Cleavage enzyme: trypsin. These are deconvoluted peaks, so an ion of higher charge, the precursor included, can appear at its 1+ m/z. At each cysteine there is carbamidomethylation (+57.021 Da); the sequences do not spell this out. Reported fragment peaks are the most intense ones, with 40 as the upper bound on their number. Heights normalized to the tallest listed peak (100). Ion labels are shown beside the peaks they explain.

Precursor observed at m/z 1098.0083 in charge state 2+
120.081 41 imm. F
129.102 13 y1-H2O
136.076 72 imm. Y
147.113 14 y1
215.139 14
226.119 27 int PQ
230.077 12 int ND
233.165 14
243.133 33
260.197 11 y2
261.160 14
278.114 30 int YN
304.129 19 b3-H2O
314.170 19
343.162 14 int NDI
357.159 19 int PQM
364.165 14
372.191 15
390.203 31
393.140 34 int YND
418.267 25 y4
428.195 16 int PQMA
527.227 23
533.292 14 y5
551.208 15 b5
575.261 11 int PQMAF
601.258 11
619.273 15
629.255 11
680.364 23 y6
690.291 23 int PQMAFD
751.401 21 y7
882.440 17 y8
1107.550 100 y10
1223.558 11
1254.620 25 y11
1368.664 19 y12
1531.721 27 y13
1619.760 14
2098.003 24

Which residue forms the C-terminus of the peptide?
Lysine, written K.

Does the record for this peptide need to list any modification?
No modification to report.

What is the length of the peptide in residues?
19 amino acid residues.

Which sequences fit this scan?
GTYNDIYNFPQMAFDSALK - 0.99